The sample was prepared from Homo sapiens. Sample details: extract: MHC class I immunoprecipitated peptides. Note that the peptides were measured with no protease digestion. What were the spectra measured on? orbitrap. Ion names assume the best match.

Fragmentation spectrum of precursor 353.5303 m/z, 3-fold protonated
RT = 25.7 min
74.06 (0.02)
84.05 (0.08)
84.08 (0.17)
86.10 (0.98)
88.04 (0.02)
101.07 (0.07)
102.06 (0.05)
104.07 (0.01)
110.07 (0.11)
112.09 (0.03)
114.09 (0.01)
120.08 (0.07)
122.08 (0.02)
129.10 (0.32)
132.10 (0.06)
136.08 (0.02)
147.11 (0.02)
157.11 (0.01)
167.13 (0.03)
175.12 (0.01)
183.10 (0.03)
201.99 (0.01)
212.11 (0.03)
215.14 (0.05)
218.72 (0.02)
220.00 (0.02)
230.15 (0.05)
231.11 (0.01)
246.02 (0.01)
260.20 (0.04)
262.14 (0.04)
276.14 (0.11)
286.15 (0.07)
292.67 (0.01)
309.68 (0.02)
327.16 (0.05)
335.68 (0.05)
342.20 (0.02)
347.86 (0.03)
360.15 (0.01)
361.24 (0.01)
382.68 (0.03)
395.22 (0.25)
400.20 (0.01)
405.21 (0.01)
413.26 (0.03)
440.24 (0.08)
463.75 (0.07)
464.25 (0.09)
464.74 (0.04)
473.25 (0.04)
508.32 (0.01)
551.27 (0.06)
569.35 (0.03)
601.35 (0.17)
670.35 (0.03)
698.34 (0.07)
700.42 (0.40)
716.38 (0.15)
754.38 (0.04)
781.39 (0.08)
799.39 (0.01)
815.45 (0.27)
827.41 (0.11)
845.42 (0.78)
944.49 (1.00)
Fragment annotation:
- y1, 132.10
- y2, 260.20
- y3, 361.24
- y4, 508.32
- b2, 286.15
- b3++, 212.11
- b4, 551.27
- b4++, 276.14
- b5, 698.34
- b6, 799.39
- b6++, 400.20
- b7++, 464.25
- y1-H2O, 114.09
- y5-H2O++, 309.68
- a3, 395.22
- a5, 670.35
- parent-NH3+++, 347.86
- Imm-T, 74.06
- Imm-E-H2O, 84.05
- Imm-K-NH3, 84.08
- Imm-L/I, 86.10
- Imm-Q, 101.07
- Imm-E, 102.06
- Imm-H, 110.07
- Imm-R-NH3, 112.09
- Imm-F, 120.08
Call: REHQFTKI, probability 99%
Modifications: none
Formula: C47H75N15O13
Theoretical neutral mass: 1057.5669 Da
Error: +2.1 ppm
Explained intensity: 37%
Bond coverage: 6 of 7
Order taken from the database: R1-E2